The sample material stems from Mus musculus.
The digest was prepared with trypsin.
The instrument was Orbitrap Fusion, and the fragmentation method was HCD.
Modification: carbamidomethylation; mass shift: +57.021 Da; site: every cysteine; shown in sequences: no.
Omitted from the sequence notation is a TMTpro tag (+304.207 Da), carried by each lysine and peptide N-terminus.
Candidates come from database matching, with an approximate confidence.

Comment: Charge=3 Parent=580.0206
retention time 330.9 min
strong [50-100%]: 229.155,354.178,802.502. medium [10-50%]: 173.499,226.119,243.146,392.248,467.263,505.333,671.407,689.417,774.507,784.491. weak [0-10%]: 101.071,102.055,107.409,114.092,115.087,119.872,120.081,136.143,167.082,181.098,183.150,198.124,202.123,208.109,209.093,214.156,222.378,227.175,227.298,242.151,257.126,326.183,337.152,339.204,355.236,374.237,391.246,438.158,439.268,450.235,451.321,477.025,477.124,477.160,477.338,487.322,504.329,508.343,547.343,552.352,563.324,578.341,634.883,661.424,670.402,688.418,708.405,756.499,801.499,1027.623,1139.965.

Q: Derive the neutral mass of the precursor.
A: Subtract 1.00728 from the m/z and multiply the result by 3: 1737.040 Da.

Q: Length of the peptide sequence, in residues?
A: Residues: 13.

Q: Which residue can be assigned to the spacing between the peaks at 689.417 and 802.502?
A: Gap: 113.085 | Match: leucine or isoleucine (L/I) | Residue mass: 113.084

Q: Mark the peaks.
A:
229.155 y2
392.248 b1
505.333 b2
689.417 b4
802.502 b5
1027.623 b7
114.092 y1-H2O
339.204 y3-H2O
487.322 b2-H2O
671.407 b4-H2O
784.491 b5-H2O
477.338 a2
661.424 a4
774.507 a5
198.124 int(PQ-CO)
214.156 int(QL-CO)
226.119 int(PQ)
227.175 int(LI)
242.151 int(QL)
257.126 int(QQ)
354.178 int(PQQ)
355.236 int(QLI)
467.263 int(LPQQ)
708.405 int(PQQLIQ)
101.071 Q immonium

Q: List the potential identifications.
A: SLPSLPQQLIQPL
Confidence: secure, 99%
Other contenders: none

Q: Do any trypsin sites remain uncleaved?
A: No missed cleavages.